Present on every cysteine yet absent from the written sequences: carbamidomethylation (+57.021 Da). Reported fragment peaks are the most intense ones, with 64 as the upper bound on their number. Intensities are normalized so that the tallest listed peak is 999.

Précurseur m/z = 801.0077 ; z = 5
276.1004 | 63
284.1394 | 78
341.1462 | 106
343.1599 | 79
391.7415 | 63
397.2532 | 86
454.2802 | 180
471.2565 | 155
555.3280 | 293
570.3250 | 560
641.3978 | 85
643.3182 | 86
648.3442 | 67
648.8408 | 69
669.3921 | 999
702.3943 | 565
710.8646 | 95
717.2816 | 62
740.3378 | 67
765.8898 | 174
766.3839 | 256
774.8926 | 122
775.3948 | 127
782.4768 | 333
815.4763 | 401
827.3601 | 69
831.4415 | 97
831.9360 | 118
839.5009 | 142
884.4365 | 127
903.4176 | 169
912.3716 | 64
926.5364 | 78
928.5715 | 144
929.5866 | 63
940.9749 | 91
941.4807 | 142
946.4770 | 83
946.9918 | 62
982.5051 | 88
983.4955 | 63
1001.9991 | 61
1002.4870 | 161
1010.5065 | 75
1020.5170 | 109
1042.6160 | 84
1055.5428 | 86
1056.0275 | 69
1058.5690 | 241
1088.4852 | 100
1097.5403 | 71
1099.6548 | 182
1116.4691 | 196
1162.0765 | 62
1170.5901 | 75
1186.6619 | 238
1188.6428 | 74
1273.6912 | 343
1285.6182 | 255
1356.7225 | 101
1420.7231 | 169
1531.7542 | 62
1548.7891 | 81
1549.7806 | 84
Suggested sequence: KQDVVVLGSQEGAM[Oxidation]HTALTGATEIQM[Oxidation]SSGNLLFTGHLK [0.30] or KQDVVVLGSQEGAM[Oxidation]HTALTGATEIQM[Oxidation]SSGNILFTGHLK [0.30] or KQDVVVIGSQEGAM[Oxidation]HTALTGATEIQM[Oxidation]SSGNLLFTGHLK [0.30]
Assigned peaks (best match):
276.1004	int. QM[Oxidation]
343.1599	int. QDV
391.7415	b7^2
397.2532	y3
454.2802	y4
471.2565	b4
555.3280	y5
570.3250	b5
641.3978	a6
669.3921	b6
702.3943	y6
710.8646	y13^2
765.8898	y14-18^2
766.3839	y14-17^2
774.8926	y14^2
775.3948	y37^5
782.4768	b7
815.4763	y7
831.4415	y15^2
831.9360	y15^2 13C
839.5009	b8
884.4365	b17^2
926.5364	b9
928.5715	y8
940.9749	b18^2
941.4807	b18^2 13C
946.4770	y17^2
982.5051	b19-18^2
1001.9991	y19-17^2
1010.5065	y19^2
1042.6160	y9
1055.5428	b21^2
1097.5403	b22-17^2
1162.0765	b23-17^2
1170.5901	b23^2
1186.6619	y11
1273.6912	y12
1285.6182	b37^3
1356.7225	y13-64
1420.7231	y13
1531.7542	y14-17
1548.7891	y14
1549.7806	y14 13C

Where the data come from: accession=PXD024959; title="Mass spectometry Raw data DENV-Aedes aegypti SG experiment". The study covers Aedes aegypti and Dengue virus. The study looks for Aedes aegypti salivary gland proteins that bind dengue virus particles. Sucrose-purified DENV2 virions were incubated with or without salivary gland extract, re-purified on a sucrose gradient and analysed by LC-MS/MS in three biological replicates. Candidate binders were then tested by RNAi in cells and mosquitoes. The proteins had been digested by trypsin.